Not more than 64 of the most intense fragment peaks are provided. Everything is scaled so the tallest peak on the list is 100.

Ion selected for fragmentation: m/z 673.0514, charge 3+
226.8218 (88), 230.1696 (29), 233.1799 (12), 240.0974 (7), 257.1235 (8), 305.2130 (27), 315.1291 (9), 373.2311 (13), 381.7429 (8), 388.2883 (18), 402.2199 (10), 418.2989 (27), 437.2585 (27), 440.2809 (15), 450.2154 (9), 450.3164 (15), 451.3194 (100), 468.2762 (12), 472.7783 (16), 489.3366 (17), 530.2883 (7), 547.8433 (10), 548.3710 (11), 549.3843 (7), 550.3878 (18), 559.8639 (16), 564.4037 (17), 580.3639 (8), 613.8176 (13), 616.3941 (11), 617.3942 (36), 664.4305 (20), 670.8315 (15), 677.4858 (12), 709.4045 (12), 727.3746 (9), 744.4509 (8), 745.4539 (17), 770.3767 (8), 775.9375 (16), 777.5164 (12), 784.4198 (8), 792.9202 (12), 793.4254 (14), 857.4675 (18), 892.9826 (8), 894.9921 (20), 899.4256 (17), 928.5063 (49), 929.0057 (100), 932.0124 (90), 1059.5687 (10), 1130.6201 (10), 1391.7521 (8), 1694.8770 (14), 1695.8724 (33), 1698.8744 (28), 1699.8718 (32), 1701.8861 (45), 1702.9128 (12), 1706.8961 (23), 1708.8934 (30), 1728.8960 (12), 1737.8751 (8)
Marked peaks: 305.2130 (tag ion); 440.2809 (a1); 451.3194 (y1); 468.2762 (b1); 559.8639 (y7^2); 564.4037 (y2); 670.8315 (b10^2); 677.4858 (y3); 727.3746 (b11^2); 770.3767 (b5); 899.4256 (b6)
First choice: [TMTpro]-YGMGGEAVRDLLK[TMTpro]
Probability: 0.99
Mods: a TMTpro tag on the N-terminus and a TMTpro tag on K13; Monoisotopic mass: 2016.1323 Da; Cleavages seen: 6 of 12; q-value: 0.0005; From protein: DNA-directed RNA polymerase subunit beta' (rpoC, Q6MJ10); Neutral mass: 2016.132 Da; Order not fixed by the main ion series: G2-G5, A7-D10

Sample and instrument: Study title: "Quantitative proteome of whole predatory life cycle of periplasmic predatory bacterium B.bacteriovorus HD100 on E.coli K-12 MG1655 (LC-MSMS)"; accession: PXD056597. Species: Bdellovibrio bacteriovorus HD100. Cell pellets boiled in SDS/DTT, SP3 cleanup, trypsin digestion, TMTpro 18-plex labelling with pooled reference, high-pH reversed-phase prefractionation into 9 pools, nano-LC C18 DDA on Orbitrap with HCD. Sample conditions: strain: HD100 and K-12 MG1655; material: cell pellet; genotype: wild type; medium: Ca/HEPES buffer. Proteolysis was carried out with trypsin. Data were collected on Orbitrap Fusion Lumos.